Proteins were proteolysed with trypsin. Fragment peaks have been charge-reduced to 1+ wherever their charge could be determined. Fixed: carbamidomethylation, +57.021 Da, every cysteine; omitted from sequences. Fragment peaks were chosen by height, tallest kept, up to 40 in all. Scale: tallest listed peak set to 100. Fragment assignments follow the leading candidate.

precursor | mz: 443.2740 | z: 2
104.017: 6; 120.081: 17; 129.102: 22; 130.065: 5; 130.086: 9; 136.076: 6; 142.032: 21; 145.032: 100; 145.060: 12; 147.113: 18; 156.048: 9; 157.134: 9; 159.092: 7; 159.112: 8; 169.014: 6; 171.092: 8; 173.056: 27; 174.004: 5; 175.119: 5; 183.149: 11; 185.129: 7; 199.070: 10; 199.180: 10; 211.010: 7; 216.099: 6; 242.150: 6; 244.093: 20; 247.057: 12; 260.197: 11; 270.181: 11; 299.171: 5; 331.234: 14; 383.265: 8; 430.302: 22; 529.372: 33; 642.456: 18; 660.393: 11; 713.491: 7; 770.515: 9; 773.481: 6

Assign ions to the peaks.
* 147.113 = y1+ +K
* 260.197 = y2+ +L
* 331.234 = y3+ +A
* 430.302 = y4+ +V
* 529.372 = y5+ +V
* 642.456 = y6+ +L
* 713.491 = y7+ +A
* 770.515 = y8+ +G
* 173.056 = b2+ +N[Deamidated]G
* 244.093 = b3+ +A
* 129.102 = y1-H2O+
* 130.086 = y1-NH3+
* 145.060 = a2+
* 216.099 = a3+
* 242.150 = internal-GAL
* 270.181 = internal-VVA
* 383.265 = internal-ALVV

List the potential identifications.
N[Deamidated]GALVVALK
Probability: 0.99
Runners-up: none in contention

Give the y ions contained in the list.
y1, y2, y3, y4, y5, y6, y7 and y8.

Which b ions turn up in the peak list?
b2 and b3.